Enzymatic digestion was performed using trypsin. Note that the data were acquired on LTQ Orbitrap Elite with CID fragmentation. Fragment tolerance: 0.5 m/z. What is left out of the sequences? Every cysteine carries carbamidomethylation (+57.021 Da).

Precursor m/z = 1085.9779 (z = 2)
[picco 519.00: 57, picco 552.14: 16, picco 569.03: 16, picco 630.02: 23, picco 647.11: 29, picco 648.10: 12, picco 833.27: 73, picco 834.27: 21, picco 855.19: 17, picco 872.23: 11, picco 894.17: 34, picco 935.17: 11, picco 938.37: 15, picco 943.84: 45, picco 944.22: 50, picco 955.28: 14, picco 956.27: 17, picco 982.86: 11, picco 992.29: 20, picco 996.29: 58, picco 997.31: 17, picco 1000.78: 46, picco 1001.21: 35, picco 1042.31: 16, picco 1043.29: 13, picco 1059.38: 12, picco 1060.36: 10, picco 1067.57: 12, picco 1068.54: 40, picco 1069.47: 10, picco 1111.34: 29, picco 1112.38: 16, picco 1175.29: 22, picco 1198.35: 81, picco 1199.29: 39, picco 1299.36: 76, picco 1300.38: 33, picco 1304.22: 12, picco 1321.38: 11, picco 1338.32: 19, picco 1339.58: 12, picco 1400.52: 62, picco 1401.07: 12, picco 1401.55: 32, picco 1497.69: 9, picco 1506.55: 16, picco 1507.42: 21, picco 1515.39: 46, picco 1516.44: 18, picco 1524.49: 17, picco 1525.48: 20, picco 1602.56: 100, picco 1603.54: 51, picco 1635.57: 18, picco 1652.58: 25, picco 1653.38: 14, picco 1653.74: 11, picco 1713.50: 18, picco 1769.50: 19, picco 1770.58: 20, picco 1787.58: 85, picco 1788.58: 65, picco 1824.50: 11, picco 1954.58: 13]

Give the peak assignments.
y_5 519.00, b_6-NH3 552.14, b_6 569.03, y_6 647.11, y_6 13C 648.10, y_7 833.27, y_7 13C 834.27, b_9-NH3 855.19, b_9 872.23, y_16²⁺ 894.17, y_17²⁺ 944.22, b_10-H2O 955.28, b_10-NH3 956.27, y_8 996.29, y_8 13C 997.31, y_18²⁺ 1000.78, b_11-H2O 1042.31, b_11 1060.36, y_9 1111.34, y_9 13C 1112.38, b_12 1175.29, y_10 1198.35, y_10 13C 1199.29, y_11 1299.36, y_11 13C 1300.38, b_13-NH3 1321.38, b_13 1338.32, y_12 1400.52, b_14-H2O 1506.55, b_14-NH3 1507.42, y_13 1515.39, y_13 13C 1516.44, b_14 1524.49, b_14 13C 1525.48, y_14 1602.56, y_14 13C 1603.54, b_15-NH3 1635.57, b_15 1652.58, y_15-NH3 1713.50, y_16-H2O 1769.50, y_16 1787.58, y_16 13C 1788.58, b_17 1824.50

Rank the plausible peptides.
GLNVGQSDTTSDYWQGDEAK
Match probability: 0.99
Next best: n/a

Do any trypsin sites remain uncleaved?
None were missed.

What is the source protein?
Uncharacterized protein (ELI03_11335, A0A4Q8Y859, Rhizobium leguminosarum), residues 120 to 139 (shared; other genes: 2).

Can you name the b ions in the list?
b6, b9, b11, b12, b13, b14, b15 and b17.

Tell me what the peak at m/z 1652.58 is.
Ion b_15 is the peak at m/z 1652.58: the first 15 residues (GLNVGQSDTTSDYWQ), charge 1+.